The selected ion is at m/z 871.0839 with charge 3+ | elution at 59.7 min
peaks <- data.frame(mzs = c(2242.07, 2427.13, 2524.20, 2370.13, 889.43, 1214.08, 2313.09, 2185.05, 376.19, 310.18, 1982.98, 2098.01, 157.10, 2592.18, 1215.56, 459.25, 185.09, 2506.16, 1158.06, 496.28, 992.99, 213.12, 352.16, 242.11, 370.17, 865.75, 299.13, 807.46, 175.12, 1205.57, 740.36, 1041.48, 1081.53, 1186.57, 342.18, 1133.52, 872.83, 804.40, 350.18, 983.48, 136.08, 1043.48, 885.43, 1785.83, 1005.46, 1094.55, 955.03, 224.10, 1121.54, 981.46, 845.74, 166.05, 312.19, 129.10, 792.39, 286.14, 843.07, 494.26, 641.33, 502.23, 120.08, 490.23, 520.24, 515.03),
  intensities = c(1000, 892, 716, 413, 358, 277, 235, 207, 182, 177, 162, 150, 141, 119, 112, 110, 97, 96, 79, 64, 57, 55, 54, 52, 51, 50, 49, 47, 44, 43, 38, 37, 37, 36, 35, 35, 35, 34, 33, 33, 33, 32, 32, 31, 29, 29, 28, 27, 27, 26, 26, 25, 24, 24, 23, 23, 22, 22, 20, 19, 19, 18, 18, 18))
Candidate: SPGGAGSDTLVRYFANEPFADFHR, probability 99%
Modified residues: none | Monoisotopic mass: 2610.2251 Da | Precursor mass error: +1.8 ppm | Intensity explained: 75% | Protein: Sortilin-related receptor (SORL1, Q92673) | Position in protein: 393-416 | Precursor neutral mass: 2610.230 Da | Stretches of unproven order: T9-A15, N16-E17, P18-D21, F22-H23
Fragment matches:
m/z 2242.07: y19
m/z 2427.13: y22
m/z 2524.20: y23
m/z 2370.13: y21
m/z 889.43: y7
m/z 1214.08: y22^2
m/z 2313.09: y20
m/z 2185.05: y18
m/z 1982.98: y16
m/z 2098.01: y17
m/z 157.10: a2
m/z 459.25: y3
m/z 185.09: b2
m/z 352.16: b5-18
m/z 242.11: b3
m/z 370.17: b5
m/z 299.13: b4
m/z 175.12: y1
m/z 1205.57: y22-17^2
m/z 740.36: b15^2
m/z 1081.53: b12-17
m/z 342.18: a5
m/z 983.48: y16-17^2
m/z 136.08: immonium Y
m/z 224.10: b3-18
m/z 1121.54: y19^2
m/z 120.08: immonium F

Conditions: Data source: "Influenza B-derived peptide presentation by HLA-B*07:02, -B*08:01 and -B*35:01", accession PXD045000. organism=Homo sapiens. Recorded for this sample: strain: C1R.B*07:02; material: B-lymphoblastoid cells; genotype: transfected with HLA-B*07:02; treatment: uninfected; extract: HLA class I peptides immunopurified with W6/32 antibody; fraction: pool 6. These are peptides measured without any protease digest. Spectra from Q Exactive.